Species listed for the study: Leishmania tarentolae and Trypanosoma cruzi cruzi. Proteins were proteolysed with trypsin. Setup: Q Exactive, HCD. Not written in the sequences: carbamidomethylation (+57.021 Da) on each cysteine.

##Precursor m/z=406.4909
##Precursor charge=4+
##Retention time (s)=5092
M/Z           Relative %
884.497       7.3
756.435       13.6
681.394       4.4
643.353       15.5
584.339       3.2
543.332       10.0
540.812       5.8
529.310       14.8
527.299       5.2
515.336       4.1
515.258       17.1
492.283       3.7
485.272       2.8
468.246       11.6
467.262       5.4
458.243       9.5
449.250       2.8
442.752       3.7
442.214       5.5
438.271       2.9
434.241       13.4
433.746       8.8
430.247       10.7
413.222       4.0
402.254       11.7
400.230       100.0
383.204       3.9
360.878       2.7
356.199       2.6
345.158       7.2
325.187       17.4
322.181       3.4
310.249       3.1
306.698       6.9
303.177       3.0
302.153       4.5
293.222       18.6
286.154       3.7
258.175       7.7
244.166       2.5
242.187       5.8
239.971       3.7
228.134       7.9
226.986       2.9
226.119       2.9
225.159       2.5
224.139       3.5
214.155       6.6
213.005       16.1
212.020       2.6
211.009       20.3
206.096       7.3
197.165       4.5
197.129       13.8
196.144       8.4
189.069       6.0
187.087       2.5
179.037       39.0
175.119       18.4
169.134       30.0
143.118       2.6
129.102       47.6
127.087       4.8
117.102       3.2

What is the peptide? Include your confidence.
LKMGLPVQLKDPQR
Assignment confidence: 99%

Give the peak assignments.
[(169.134, "int(PV-CO)"), (175.119, "y1"), (189.069, "int(MG)"), (197.129, "int(PV)"), (225.159, "b2-NH3"), (226.119, "int(PQ)"), (228.134, "int(VQ)"), (242.187, "b2"), (286.154, "y2-NH3"), (302.153, "int(MGL)"), (303.177, "y2"), (322.181, "y5^2"), (325.187, "int(PVQ)"), (356.199, "b3-NH3"), (360.878, "y9^3"), (383.204, "y3-NH3"), (400.230, "y3"), (402.254, "a4"), (413.222, "b4-NH3"), (430.247, "b4"), (433.746, "y7-H2O^2"), (434.241, "y7-NH3^2"), (438.271, "int(LPVQ)"), (442.752, "y7^2"), (485.272, "int(QLKD)"), (492.283, "y8^2"), (515.258, "y4"), (515.336, "a5"), (540.812, "y9^2"), (543.332, "b5"), (643.353, "y5"), (681.394, "int(PVQLKD)"), (756.435, "y6"), (884.497, "y7")]

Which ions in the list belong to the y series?
y1, y2, y3, y4, y5, y6, y7, y8 and y9.

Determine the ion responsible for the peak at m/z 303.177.
m/z 303.177 is labelled y2, which refers to the last 2 residues (QR), charge 1+.